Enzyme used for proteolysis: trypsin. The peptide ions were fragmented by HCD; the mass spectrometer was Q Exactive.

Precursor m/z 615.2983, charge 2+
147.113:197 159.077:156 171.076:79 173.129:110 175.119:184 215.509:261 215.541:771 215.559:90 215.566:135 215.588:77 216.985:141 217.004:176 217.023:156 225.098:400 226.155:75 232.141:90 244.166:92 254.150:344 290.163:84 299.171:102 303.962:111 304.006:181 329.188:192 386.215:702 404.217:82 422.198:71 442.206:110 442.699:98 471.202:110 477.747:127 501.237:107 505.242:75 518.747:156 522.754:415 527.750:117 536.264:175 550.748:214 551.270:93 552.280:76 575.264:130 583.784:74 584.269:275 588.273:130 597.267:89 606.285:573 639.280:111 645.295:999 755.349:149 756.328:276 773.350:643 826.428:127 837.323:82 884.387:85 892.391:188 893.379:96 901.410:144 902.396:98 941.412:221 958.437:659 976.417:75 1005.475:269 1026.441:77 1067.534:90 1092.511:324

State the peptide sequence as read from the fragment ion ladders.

Charge 2+ and m/z 615.2983 put the neutral mass of the precursor at 1228.582 Da.

y ladder, starting at 19.018 for water plus a proton, read from the C-terminus:
y1 175.119: +156.101 = R
y2 232.141: +57.022 = G
y4 386.215: +154.074 = possibly G + P (order not shown)
y5 501.237: +115.022 = D
y6 588.273: +87.036 = S
y7 645.295: +57.022 = G
y8 773.350: +128.055 = Q
y10 958.437: +185.087 = possibly A + N, or G + Q (order not shown)
Last y ion to MH+: 271.15 = an unresolved gap

The b ladder begins at 1.007 (a proton) and is read from the N-terminus:
b2 159.077: +158.070 = possibly A + S, or G + T (order not shown)
b? 901.410: +742.333 = an unresolved gap
MH+ minus water minus the last b ion: 310.17 = an unresolved gap

The complement of y 958.437 lies 113.08 from b 159.077: L/I
The complement of y 386.215 lies 57.03 from b 901.410: G
The complement of y 232.141 lies 97.05 from b 901.410: P

Putting the steps together: [gap 158.070]L[gap 185.087]QGSDGPGR. This is not a full sequence. L stands for leucine or isoleucine, which have the same mass.

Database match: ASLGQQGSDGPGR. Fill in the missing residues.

158.070: AS, 158.069 by calculation
185.087: GQ, 185.080 by calculation
Peptide mass: 1228.580 Da (calculated).

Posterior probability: 0.99
Peak labels: 159.077 = b2, 175.119 = y1, 232.141 = y2, 244.166 = a3, 254.150 = b3-H2O, 299.171 = LGQ internal, 386.215 = y4, 442.206 = y9-H2O²⁺, 442.699 = y9-NH3²⁺, 471.202 = y10-NH3²⁺, 501.237 = y5, 527.750 = y11-NH3²⁺, 536.264 = y11²⁺, 588.273 = y6, 645.295 = y7, 755.349 = y8-H2O, 756.328 = y8-NH3, 773.350 = y8, 901.410 = b10, 941.412 = y10-NH3, 958.437 = y10